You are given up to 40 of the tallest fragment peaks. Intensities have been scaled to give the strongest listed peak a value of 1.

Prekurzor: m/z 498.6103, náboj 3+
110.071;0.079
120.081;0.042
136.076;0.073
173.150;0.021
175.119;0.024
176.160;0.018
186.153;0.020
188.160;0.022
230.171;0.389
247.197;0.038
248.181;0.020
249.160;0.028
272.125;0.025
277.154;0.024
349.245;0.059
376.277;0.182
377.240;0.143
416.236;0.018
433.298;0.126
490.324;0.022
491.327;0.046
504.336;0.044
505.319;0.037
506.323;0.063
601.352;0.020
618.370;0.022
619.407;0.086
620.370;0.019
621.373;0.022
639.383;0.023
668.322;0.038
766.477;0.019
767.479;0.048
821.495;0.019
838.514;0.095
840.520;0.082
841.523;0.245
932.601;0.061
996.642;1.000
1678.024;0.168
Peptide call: GDVYLVGATNAGK[TMT6plex], probable, 90%
Modified residues: a TMT 6/10/11-plex tag on K13
Elemental formula: C63[13C]4H109N16[15N]O21
Calculated monoisotopic mass: 1492.8088 Da
Mass error: +0.1 ppm
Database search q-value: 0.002
Species: Homo sapiens
Measured neutral mass: 1492.809 Da
Annotation: 230.171 intact tag | 376.277 y1 | 433.298 y2 | 136.076 immonium Y | 504.336 y3 | 272.125 b3 | 601.352 y4-NH3

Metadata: The specimen is from Homo sapiens. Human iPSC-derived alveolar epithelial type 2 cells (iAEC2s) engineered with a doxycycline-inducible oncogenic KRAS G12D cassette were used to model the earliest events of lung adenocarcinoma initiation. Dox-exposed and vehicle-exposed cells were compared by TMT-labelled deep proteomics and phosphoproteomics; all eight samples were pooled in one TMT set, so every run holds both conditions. Conditions of this sample: strain: iPSC line with NKX2-1 GFP and SFTPC tdTomato reporters; material: iPSC-derived alveolar epithelial type 2 cells; genotype: doxycycline-inducible KRAS G12D in AAVS1; extract: whole proteome; tmt mix: doxycycline vs vehicle. The digestion used trypsin. Data acquired on Q Exactive HF-X. Peaks come from MaxQuant's processed lists, in which most multiply charged fragments are given as 1+.